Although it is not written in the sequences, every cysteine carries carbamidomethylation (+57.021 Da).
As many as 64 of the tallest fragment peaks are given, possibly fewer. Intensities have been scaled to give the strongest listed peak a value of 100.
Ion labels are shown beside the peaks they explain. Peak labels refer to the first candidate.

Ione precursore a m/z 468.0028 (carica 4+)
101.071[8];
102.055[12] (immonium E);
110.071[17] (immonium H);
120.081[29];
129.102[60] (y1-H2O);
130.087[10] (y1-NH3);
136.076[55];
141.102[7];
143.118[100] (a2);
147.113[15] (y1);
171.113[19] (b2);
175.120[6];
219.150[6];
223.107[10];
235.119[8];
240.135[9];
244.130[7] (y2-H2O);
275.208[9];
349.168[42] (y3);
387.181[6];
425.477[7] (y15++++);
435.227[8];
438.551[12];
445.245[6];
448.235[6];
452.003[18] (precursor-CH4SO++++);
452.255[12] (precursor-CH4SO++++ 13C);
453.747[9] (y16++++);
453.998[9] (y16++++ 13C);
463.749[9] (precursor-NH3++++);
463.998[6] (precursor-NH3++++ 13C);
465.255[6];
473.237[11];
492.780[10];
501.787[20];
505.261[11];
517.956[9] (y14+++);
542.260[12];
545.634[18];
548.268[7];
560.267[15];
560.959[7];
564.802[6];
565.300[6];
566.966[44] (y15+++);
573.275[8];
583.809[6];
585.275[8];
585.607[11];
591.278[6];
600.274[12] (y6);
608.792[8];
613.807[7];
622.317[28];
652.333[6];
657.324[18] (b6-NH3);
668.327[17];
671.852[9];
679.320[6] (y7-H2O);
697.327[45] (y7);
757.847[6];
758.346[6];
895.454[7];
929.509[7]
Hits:
1) GIM[Oxidation]DKIKEKLPGGHSDK [0.90]
Mods: oxidation on M3 | Chemical formula: C80H137N23O26S | Theoretical neutral mass: 1867.9826 Da | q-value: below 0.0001 | Measured neutral mass: 1867.982 Da | Order not fixed by the main ion series: D4-L10, G12-H14, S15-D16

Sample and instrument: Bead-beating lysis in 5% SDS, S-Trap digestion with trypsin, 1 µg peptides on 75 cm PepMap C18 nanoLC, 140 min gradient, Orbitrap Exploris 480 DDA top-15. Sample conditions: material: tempeh; extract: SDS lysate, S-Trap tryptic peptides. Peptides were produced with trypsin as the protease. Acquired on Orbitrap Exploris 480 with HCD.